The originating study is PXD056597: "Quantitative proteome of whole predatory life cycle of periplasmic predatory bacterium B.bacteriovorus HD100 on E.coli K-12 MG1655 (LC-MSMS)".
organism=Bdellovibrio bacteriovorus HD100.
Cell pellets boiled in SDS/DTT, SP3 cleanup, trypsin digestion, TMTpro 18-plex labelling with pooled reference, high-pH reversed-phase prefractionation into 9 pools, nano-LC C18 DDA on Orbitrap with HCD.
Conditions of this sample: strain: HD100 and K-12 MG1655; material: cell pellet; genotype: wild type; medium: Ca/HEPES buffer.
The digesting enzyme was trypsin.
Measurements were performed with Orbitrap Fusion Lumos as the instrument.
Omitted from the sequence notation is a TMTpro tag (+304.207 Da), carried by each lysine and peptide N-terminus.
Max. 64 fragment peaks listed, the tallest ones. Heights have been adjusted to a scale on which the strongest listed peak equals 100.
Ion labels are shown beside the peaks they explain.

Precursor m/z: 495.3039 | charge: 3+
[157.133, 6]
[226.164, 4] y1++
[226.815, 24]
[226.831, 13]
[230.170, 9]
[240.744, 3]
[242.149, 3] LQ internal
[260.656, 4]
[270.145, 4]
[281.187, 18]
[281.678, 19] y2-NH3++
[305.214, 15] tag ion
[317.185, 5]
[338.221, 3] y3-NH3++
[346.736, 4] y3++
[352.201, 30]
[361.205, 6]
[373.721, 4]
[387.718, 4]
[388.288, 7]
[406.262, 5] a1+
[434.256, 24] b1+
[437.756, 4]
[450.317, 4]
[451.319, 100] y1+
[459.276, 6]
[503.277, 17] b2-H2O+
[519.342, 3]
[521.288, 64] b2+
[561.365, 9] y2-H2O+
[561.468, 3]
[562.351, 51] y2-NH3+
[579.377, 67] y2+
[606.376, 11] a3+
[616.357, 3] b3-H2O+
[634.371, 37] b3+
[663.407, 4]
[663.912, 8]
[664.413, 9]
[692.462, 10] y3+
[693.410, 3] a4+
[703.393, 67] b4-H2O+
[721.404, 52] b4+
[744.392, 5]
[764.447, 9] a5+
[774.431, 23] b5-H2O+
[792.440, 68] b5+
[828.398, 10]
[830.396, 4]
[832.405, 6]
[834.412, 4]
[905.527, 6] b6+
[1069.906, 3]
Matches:
- ESISALQK (0.99)
Error: -0.3 ppm
Source protein: Uncharacterized protein (Bd0401, Q6MQQ9)
Species: Bdellovibrio bacteriovorus
Neutral mass: 1482.890 Da
Order taken from the database: none